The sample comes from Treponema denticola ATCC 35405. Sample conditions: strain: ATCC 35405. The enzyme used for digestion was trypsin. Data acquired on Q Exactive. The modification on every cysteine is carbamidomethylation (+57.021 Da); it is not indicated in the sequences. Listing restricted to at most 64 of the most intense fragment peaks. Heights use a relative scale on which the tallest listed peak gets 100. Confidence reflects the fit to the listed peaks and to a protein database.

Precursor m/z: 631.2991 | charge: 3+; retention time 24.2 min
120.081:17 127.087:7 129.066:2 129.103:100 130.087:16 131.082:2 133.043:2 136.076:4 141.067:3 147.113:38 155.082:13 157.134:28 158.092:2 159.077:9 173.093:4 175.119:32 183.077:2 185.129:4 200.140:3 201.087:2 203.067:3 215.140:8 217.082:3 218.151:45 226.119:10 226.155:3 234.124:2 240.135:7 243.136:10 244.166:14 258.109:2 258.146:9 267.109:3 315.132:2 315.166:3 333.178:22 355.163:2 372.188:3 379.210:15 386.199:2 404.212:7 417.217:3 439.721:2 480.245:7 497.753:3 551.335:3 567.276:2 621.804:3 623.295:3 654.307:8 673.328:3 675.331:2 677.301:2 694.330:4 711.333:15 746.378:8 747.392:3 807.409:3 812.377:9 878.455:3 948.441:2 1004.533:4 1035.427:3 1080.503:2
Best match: ALKEHGNGASDTGSSFDAK
ID confidence: very high
Calculated mass: 1890.8708 Da
Intensity explained: 67%
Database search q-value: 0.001
Protein match: KaiC-like domain-containing protein (TDE_1050, Q73NV2)
Residues: 202-220
Protein's organism: Treponema denticola
Precursor neutral mass: 1890.875 Da
Stretches of unproven order: A1-L2, K3-G8, S10-D11
Interpreted peaks:
y1: 147.113
y2: 218.151
y3: 333.178
y4: 480.245
y5: 567.276
y6: 654.307
y7: 711.333
y8: 812.377
b2: 185.129
b8: 807.409
b8^2: 404.212
b9: 878.455
b9^2: 439.721
b11: 1080.503
y1-H2O: 129.103
y1-NH3: 130.087
y2-H2O: 200.140
y3-H2O: 315.166
b10-NH3: 948.441
a2: 157.134
internal GA: 129.066
internal AS-CO: 131.082
internal AS-H2O: 141.067
internal AS: 159.077
internal SD: 203.067
internal DT: 217.082
internal KE-H2O: 240.135
internal KE: 258.146
internal EH: 267.109
imm(F): 120.081